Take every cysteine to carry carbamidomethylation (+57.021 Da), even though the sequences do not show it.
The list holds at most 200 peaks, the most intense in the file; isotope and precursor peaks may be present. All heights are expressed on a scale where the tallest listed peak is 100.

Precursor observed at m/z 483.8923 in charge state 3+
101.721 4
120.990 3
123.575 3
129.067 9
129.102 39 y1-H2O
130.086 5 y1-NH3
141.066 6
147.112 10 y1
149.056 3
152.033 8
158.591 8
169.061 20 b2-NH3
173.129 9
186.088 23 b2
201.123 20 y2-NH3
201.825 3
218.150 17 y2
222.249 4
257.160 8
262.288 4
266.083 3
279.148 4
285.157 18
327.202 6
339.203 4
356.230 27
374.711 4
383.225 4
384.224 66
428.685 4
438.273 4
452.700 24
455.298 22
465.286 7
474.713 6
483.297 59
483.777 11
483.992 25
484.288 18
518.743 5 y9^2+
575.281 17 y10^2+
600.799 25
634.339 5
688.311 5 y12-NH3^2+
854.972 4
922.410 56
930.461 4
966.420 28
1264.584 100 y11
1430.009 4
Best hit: GQDLDEARAM(ox)EAK
Confidence: probable
Modified residues: oxidation on M10; Theoretical neutral mass: 1448.6566 Da; Cleavages seen: 5 of 12; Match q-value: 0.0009; From protein: ATP synthase epsilon chain (atpC, P58646); Location: 87-99; Species: Escherichia coli

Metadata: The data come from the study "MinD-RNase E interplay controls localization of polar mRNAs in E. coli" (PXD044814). Species: Escherichia coli. Sample details: strain: chi1488 (minicell-producing); material: minicells (cell poles); extract: anti-GFP pull-down of MS2-GFP-bound RNA, on-bead tryptic digest. The proteins underwent trypsin digestion. Instrument = Q Exactive Plus. Where isotope peaks gave a fragment's charge, it was converted to its singly charged m/z.